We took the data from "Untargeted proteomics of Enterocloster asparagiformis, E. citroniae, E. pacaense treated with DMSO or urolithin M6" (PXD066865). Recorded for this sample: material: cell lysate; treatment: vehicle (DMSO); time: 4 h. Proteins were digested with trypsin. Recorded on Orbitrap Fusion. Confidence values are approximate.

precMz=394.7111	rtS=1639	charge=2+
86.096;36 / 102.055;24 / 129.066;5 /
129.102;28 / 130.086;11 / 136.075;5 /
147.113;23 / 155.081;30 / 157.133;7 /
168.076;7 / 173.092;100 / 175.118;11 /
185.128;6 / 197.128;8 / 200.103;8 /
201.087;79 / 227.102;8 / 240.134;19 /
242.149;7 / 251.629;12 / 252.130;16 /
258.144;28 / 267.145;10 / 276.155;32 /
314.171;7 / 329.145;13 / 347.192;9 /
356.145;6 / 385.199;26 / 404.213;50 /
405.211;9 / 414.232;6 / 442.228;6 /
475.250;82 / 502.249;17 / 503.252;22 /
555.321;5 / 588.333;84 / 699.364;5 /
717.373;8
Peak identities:
147.113 → y1
276.155 → y2
347.192 → y3
404.213 → y4
475.250 → y5
588.333 → y6
717.373 → y7
201.087 → b2
314.171 → b3
442.228 → b5
129.102 → y1-18
130.086 → y1-17
258.144 → y2-18
699.364 → y7-18
173.092 → a2
414.232 → a5
129.066 → int AG
157.133 → int IA-28
185.128 → int IA
200.103 → int AGA
242.149 → int IAG
329.145 → int AGAE
86.096 → imm L/I
102.055 → imm E
Best candidate: AEIAGAEK (confident)
Formula: C33H57N9O13
Error: +0.1 ppm
Share of listed intensity explained: 76%
Backbone bonds with an ion: 7 of 7
Neutral mass: 787.408 Da
Order taken from the database: none